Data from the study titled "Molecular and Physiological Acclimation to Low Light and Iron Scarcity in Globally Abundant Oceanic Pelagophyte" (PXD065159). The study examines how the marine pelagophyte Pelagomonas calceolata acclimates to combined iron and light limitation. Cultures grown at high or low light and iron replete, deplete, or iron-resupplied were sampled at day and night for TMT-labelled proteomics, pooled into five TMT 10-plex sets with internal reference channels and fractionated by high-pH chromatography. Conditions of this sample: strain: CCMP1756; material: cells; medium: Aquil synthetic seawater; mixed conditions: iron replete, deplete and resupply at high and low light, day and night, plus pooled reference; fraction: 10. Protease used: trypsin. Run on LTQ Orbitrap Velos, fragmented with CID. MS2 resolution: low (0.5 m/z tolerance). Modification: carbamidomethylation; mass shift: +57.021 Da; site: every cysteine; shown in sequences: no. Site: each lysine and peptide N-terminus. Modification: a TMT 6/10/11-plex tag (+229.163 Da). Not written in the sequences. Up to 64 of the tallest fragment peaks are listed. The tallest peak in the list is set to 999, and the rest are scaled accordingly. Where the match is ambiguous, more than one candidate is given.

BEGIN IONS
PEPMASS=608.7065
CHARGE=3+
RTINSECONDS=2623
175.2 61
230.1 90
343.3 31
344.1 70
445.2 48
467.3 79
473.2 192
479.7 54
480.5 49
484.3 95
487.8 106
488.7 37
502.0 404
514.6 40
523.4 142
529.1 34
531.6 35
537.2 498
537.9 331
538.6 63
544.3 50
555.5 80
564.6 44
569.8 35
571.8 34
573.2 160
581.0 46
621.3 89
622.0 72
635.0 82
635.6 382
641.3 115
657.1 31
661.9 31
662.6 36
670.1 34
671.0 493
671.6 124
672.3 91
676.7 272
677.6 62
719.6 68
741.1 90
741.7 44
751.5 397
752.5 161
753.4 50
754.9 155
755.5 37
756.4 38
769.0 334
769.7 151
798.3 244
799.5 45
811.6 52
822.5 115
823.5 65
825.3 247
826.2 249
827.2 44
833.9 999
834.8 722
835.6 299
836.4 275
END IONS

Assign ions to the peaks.
175.2 (y1), 344.1 (b1), 445.2 (a2), 467.3 (y4-NH3), 473.2 (b2), 484.3 (y4), 502.0 (b5++), 537.2 (b6++), 544.3 (b3), 555.5 (y5), 635.6 (b8++), 641.3 (y10++), 671.0 (b9++), 676.7 (y11++), 719.6 (b10++), 741.1 (y12++), 751.5 (y7), 752.5 (y7 isotope), 769.0 (b11++), 822.5 (y8), 823.5 (y8 isotope), 825.3 (b12++)

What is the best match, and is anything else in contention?
#1 NEATKAPVAPVIR | near certain

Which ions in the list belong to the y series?
y1, y4, y5, y7, y8, y10, y11 and y12.

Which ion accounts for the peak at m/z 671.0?
Assignment for m/z 671.0: b9++, i.e. the first 9 residues (NEATKAPVA), charge 2+.

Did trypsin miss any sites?
Missed after K5; count 1.

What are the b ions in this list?
b1, b2, b3, b5, b6, b8, b9, b10, b11 and b12.